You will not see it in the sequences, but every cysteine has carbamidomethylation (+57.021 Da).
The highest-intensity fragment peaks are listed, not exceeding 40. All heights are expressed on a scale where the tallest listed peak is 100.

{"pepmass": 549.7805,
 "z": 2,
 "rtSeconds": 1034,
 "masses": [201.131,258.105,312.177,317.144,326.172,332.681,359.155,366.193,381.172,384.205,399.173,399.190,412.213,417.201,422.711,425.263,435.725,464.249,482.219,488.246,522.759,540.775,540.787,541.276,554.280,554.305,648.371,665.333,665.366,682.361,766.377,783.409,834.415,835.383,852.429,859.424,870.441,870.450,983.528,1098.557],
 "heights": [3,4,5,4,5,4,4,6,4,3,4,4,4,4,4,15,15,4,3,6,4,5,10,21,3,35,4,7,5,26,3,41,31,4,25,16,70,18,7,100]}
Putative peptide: DLSTQELHR (confidence 99%)
Chemical formula: C45H75N15O17; Calculated mass: 1097.5465 Da; Mass error: -0.1 ppm; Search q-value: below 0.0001; Taxon: Caulobacter vibrioides; Order not fixed by the main ion series: H8-R9
Assignments: y2 +HR = 312.18, y3 +L = 425.26, y4 +E = 554.31, y5 +Q = 682.36, y6 +T = 783.41, y7 +S = 870.44, y7^2+ = 435.73, y8 +L = 983.53, b4 = 417.20, y5-NH3 = 665.33, y5-H2O^2+ = 332.68, y6-NH3 = 766.38, y7-H2O = 852.43, b4-H2O = 399.19, p-H2O^2+ = 540.78, p = 1098.56, STQ internal = 317.14, TQE internal = 359.16

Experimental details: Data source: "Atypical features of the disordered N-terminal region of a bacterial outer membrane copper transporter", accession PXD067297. The sample comes from Caulobacter vibrioides NA1000. Sample details: strain: NA1000; medium: PYE. Proteolysis was carried out with trypsin. MS/MS acquired on timsTOF Pro.